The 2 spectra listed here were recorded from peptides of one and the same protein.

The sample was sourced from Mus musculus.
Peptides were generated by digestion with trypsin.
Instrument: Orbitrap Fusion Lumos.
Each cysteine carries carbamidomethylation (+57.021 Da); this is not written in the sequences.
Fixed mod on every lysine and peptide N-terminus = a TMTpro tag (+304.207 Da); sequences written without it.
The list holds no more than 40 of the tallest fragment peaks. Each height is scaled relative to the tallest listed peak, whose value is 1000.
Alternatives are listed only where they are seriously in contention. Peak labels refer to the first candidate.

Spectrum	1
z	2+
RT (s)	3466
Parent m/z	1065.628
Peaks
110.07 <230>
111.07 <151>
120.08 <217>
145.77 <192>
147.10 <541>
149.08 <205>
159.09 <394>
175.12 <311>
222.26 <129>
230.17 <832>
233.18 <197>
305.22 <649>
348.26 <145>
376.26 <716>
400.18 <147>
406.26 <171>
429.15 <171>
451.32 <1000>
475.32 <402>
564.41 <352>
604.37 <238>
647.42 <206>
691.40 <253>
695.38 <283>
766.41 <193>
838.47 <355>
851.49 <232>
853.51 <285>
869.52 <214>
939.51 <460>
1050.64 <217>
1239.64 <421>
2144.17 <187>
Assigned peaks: 451.32 [y1 +K], 564.41 [y2 +L], 376.26 [b1 +A], 475.32 [b2 +V], 604.37 [b3 +E], 691.40 [b4 +S], 838.47 [b5 +F], 939.51 [b6 +T], 1239.64 [b8 +WN], 348.26 [a1], 120.08 [imm F], 159.09 [imm W], 305.22 [whole tag]
Best match: AVESFTWNITILK
Probability: 0.99

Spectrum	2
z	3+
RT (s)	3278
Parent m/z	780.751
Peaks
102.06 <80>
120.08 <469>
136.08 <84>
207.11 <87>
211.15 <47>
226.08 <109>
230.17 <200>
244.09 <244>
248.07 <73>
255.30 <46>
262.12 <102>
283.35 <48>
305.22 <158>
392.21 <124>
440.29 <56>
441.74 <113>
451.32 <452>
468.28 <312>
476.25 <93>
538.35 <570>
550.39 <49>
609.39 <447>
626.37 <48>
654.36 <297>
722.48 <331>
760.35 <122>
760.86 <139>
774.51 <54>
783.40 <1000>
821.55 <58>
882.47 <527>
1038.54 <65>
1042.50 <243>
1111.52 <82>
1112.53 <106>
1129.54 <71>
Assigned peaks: 451.32 [y1 +K], 538.35 [y2 +S], 609.39 [y3 +A], 722.48 [y4 +L], 821.55 [y5 +V], 468.28 [b1 +Y], 654.36 [b2 +W], 783.40 [b3 +E], 882.47 [b4 +V], 1042.50 [b5 +C], 1129.54 [b6 +S], 1111.52 [b6-H2O], 440.29 [a1], 226.08 [int NE-H2O], 244.09 [int NE], 248.07 [int CS], 262.12 [int FN], 102.06 [imm E], 120.08 [imm F], 136.08 [imm Y], 305.22 [whole tag], 1112.53 [b6-H2O isotope]
Best match: YWEVCSFNEVLASK
Probability: 0.99

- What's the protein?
  Inactive phospholipase C-like protein 2 (Plcl2, Q8K394).

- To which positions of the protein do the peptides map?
  YWEVCSFNEVLASK (643-656), AVESFTWNITILK (1057-1069).

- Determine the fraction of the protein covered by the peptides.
  27 of 1128 residues covered (2%).